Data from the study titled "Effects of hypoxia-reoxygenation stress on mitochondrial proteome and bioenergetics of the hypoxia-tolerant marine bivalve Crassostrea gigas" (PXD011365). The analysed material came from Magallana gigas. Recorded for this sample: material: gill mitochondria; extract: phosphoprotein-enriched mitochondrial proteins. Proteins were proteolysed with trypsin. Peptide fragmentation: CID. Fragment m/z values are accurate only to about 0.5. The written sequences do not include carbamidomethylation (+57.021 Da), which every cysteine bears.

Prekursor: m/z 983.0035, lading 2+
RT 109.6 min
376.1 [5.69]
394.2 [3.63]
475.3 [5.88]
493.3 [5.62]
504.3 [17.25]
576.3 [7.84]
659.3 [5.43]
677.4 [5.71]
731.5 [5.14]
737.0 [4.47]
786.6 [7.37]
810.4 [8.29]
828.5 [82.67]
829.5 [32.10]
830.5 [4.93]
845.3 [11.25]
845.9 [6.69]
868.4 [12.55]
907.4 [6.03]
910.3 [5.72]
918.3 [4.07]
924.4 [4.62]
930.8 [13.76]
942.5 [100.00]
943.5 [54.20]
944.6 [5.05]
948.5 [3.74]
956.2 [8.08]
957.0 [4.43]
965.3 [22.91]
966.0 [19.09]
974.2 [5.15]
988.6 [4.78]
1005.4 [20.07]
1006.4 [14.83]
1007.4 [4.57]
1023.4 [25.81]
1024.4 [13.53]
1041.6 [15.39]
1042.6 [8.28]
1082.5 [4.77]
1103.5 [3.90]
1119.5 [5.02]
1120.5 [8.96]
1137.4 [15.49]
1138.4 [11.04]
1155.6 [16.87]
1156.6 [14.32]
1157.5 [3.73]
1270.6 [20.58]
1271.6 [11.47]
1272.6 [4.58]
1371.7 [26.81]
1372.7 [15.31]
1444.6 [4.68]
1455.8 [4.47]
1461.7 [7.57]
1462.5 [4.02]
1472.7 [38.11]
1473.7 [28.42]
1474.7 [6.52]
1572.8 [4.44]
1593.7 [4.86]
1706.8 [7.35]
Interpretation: ETYVTTDNVNPNLMLLK (0.99)
PTMs: none
Formula: C86H141N21O29S
Calculated mass: 1963.9925 Da
Precursor mass error: -0.0 ppm
Intensity explained: 79%
Residues the ladder does not order: E1-T2, N12-L13, M14-K17
Ion assignments: 942.5 y8, 828.5 y7, 943.5 y8 iso1, 1472.7 y13, 829.5 y7 iso1, 1473.7 y13 iso1, 1371.7 y12, 1023.4 b9, 1270.6 y11, 1005.4 b9-H2O, 504.3 y4, 1155.6 y10, 1137.4 b10, 1041.6 y9, 1372.7 y12 iso1, 1156.6 y10 iso1, 1024.4 b9 iso1, 868.4 y15^2, 1271.6 y11 iso1, 1138.4 b10 iso1, 1120.5 b10-NH3, 810.4 b7, 1042.6 y9 iso1, 576.3 b5-H2O, 1461.7 b13, 786.6 y14^2, 907.4 b8-NH3, 475.3 b4-H2O, 376.1 b3-H2O, 493.3 b4, 974.2 precursor-H2O^2, 731.5 y6, 1119.5 b10-H2O, 1444.6 b13-NH3, 924.4 b8, 1455.8 y13-NH3, 737.0 y13^2, 1462.5 b13 iso1, 394.2 b3